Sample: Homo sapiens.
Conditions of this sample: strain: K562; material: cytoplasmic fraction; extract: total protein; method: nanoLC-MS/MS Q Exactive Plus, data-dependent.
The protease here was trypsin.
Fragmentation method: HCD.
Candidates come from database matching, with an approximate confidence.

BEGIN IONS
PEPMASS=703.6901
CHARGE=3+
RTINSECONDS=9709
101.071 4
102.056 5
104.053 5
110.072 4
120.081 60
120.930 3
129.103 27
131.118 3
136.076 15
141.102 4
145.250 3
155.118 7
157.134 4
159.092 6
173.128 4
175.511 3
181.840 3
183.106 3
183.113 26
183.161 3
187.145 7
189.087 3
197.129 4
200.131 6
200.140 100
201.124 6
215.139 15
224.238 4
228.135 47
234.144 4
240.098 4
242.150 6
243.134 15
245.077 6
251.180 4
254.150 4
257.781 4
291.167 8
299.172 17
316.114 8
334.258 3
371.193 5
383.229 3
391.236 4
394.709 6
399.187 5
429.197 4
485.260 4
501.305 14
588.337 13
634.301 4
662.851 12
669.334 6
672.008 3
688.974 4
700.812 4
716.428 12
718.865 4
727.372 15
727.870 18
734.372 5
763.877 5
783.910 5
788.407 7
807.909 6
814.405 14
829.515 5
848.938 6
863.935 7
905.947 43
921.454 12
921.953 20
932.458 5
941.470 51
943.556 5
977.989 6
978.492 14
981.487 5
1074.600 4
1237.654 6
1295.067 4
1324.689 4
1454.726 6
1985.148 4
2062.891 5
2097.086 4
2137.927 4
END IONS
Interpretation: NLADEIESYMNLKSPLGSK
Confidence: high
Mods: none
Formula: C91H149N23O32S
Calculated monoisotopic mass: 2108.0460 Da
Precursor error: +1.2 ppm
Intensity explained: 57%
Bond coverage: 14 of 18
Protein's organism: Homo sapiens
Neutral mass: 2108.048 Da
Assigned peaks:
102.056: immonium E
104.053: immonium M
129.103: y1-H2O
136.076: immonium Y
200.140: a2
215.139: EI-CO internal
228.135: b2
234.144: y2
242.150: y5-H2O^2+
243.134: EI internal
245.077: DE internal
291.167: y3
299.172: b3
316.114: ADE internal
429.197: LADE internal
501.305: y5
588.337: y6
662.851: y12^2+
716.428: y7
718.865: y13-NH3^2+
727.372: y13^2+
727.870: y13^2+ isotope
783.910: y14^2+
829.515: y8
905.947: y16^2+
932.458: y17-H2O^2+
941.470: y17^2+
943.556: y9
1074.600: y10
1237.654: y11
1324.689: y12